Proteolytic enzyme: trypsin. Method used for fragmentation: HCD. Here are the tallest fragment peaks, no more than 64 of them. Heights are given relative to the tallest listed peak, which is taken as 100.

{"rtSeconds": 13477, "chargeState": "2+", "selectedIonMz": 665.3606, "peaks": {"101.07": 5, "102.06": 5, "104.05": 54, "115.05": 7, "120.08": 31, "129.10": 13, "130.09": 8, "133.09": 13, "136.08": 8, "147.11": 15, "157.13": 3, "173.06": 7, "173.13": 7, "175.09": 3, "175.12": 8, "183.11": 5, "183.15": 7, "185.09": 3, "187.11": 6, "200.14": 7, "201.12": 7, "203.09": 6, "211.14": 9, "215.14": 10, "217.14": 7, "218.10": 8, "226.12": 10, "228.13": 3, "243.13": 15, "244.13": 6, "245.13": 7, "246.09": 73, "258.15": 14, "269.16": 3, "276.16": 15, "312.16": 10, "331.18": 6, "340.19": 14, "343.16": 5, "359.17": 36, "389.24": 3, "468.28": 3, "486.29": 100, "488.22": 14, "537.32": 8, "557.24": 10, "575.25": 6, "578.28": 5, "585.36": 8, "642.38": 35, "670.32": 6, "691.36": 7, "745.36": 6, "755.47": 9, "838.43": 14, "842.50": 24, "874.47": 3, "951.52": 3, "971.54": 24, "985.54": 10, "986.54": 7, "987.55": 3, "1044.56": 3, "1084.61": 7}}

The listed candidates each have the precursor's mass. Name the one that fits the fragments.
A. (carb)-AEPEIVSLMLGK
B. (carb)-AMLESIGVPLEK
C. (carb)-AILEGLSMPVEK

Best fit: B
The b and y ions that match come to 2 for A, 15 for B and 4 for C.

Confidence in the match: very strong, 99%
Peaks accounted for:
immonium E	102.06
immonium M	104.05
b1	115.05
y1-H2O	129.10
y1-NH3	130.09
y1	147.11
internal SI-CO	173.13
internal SI-H2O	183.11
internal PL-CO	183.15
internal SI	201.12
internal PL	211.14
internal LE-CO	215.14
internal ML-CO	217.14
a2	218.10
internal LE	243.13
internal ML	245.13
b2	246.09
y2-H2O	258.15
y2	276.16
a3	331.18
internal PLE	340.19
b3	359.17
y3	389.24
y4-H2O	468.28
y4	486.29
b4	488.22
b5-H2O	557.24
b5	575.25
y5	585.36
y6	642.38
b6-H2O	670.32
b7	745.36
y7	755.47
y8	842.50
y9	971.54